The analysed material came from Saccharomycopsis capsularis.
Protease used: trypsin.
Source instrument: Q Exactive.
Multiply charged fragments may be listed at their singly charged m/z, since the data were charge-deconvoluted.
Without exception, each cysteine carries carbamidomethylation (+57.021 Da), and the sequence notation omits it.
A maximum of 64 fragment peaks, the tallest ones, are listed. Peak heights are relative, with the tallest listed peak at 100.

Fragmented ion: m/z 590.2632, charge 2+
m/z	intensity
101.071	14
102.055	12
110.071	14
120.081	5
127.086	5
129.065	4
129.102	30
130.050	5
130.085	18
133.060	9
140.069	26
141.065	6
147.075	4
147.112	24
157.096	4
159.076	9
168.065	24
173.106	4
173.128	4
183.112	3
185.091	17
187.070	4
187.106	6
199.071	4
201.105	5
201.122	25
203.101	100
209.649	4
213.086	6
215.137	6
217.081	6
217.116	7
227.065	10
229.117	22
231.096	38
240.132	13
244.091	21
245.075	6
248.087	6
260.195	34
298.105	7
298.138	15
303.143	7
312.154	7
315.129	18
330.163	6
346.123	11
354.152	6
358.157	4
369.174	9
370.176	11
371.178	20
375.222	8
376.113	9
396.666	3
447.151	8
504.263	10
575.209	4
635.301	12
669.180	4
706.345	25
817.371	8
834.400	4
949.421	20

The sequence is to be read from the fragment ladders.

With a charge of 2+, the precursor at m/z 590.2632 amounts to 1178.512 Da as a neutral molecule.

y-ion ladder, read starting at the C-terminus, from H2O plus a proton (19.018):
y1 147.112: +128.094 = K
y2 260.195: +113.083 = L/I
y3 375.222: +115.027 = D
y4 504.263: +129.041 = E
y5 635.301: +131.038 = M
y6 706.345: +71.044 = A
y7 834.400: +128.055 = Q
y8 949.421: +115.021 = D
MH+ minus the last y ion: 230.10 = a gap, perhaps E + T, or M + V

With a proton (1.007) as the starting point, the b ladder from the N-terminus reads:
b2 231.096: +230.089 = a gap, perhaps E + T
b3 346.123: +115.027 = D

That gives [230.089 Da]DQAMEDLK; these steps do not settle the rest. Each L may be isoleucine.

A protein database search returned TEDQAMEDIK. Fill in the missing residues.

230.089 = TE (calculated 230.090)
Its calculated mass is 1178.513 Da, and the precursor gives 1178.512.

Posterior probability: 0.99
Peak annotations:
- imm Q, 101.071
- imm E, 102.055
- y1-18, 129.102
- y1-17, 130.085
- y1, 147.112
- a2, 203.101
- b2-18, 213.086
- b2, 231.096
- y2, 260.195
- internal DQA, 315.129
- b3, 346.123
- internal EDI, 358.157
- y3, 375.222
- internal MED, 376.113
- internal AMED, 447.151
- y4, 504.263
- y5, 635.301
- y6, 706.345
- y7-17, 817.371
- y7, 834.400
- y8, 949.421